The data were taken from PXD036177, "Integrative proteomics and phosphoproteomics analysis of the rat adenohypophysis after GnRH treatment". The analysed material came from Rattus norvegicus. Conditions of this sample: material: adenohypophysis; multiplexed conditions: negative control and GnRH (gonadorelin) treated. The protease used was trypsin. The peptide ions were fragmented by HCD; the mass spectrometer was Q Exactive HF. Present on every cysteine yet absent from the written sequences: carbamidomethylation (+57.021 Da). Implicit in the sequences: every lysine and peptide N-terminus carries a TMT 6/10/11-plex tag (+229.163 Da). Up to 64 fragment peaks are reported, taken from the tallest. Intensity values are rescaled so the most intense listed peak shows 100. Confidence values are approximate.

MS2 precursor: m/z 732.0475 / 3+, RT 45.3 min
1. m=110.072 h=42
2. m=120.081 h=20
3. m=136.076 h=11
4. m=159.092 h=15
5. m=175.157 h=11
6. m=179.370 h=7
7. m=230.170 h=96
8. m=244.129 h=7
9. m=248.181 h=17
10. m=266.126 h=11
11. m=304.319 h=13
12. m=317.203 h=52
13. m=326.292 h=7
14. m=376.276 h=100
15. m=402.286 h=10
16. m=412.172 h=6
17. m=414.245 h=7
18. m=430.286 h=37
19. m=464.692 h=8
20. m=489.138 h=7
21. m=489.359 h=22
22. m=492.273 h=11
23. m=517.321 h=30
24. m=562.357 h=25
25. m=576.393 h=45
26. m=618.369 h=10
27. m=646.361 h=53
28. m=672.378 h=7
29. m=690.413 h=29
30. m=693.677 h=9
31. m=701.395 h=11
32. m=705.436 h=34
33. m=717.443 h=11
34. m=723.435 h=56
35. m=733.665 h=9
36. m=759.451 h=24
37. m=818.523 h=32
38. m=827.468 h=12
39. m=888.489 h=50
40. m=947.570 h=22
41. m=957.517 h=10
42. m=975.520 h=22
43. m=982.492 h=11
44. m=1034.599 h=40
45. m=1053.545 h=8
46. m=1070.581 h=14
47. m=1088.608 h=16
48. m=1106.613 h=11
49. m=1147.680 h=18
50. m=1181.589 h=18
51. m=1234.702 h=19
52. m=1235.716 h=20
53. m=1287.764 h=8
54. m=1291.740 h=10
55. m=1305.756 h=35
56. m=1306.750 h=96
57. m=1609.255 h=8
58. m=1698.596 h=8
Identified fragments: 110.072 immonium H, 120.081 immonium F, 159.092 immonium W, 230.170 whole tag, 376.276 y1, 414.245 y4++, 492.273 b2, 562.357 y2, 690.413 y3, 827.468 y4, 982.492 b6, 1053.545 b7, 1181.589 b8
Proposed sequence: FDQTFNAQWHQWK
Match confidence: secure, 99%
Next best: nothing close
Calculated mass: 2193.1162 Da
Backbone bonds with an ion: 8 of 12
Protein match: Procathepsin L (Ctsl, P07154)
Location: 21-33
Probably mixed in: SLSELESLK, charge 2, m/z 732.44; its peaks: 430.286 b2, 489.359 y2, 517.321 b3, 576.393 y3, 646.361 b4, 705.436 y4, 759.451 b5, 818.523 y5, 888.489 b6, 947.570 y6, 975.520 b7, 1034.599 y7, 1088.608 b8, 1147.680 y8